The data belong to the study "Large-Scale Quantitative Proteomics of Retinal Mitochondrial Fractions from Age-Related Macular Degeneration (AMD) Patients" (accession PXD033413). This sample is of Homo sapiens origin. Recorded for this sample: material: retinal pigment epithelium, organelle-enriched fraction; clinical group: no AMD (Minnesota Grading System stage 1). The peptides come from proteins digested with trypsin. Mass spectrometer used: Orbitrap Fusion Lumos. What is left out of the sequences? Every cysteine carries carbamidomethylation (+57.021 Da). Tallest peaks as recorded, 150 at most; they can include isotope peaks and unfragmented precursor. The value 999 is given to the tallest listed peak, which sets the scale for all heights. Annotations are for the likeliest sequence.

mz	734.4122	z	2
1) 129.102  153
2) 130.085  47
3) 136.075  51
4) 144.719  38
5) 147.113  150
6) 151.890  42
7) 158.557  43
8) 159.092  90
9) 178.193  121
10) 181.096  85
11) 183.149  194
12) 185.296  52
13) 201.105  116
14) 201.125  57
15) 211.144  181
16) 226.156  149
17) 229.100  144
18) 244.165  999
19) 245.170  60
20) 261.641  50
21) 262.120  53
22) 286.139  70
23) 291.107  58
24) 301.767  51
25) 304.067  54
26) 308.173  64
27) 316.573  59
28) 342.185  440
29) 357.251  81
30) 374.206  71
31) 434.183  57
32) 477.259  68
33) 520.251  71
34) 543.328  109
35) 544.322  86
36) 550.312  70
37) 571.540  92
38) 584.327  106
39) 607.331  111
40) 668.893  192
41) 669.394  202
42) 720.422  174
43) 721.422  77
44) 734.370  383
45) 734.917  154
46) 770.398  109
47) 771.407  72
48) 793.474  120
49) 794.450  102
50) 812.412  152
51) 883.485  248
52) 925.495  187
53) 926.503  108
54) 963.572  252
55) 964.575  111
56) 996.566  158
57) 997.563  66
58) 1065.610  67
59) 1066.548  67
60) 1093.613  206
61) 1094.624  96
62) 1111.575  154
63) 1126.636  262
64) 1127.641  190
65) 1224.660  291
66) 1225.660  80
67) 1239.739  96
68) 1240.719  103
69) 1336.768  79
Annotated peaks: 244.165: y2 | 342.185: b3 | 1224.660: b10 | 1126.636: y9 | 963.572: y8 | 669.394: y11²⁺ isotope | 183.149: internal PL-CO | 668.893: y11²⁺ | 1127.641: y9 isotope | 925.495: b8 | 211.144: internal PL | 1111.575: b9 | 129.102: y1-H2O | 812.412: b7 | 147.113: y1 | 226.156: y2-H2O | 229.100: b2 | 793.474: y6 | 201.105: a2 | 964.575: y8 isotope | 543.328: y4 | 926.503: b8 isotope | 159.092: immonium W | 357.251: y3 | 1225.660: b10 isotope | 1336.768: y11 | 374.206: internal PLY | 550.312: internal LHLW | 308.173: internal GLH | 245.170: y2 isotope | 136.075: immonium Y | 130.085: y1-NH3
First choice: MPLYGLHLWLPK (prob. 0.99)
Modifications: none
Theoretical neutral mass: 1466.8108 Da
Precursor error: -0.7 ppm
Bonds covered: 10 of 11
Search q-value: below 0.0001
From protein: NADH-ubiquinone oxidoreductase chain 4 (MT-ND4, P03905)
Taxon: Homo sapiens
Measured neutral mass: 1466.810 Da
Order not fixed by the main ion series: G5-L6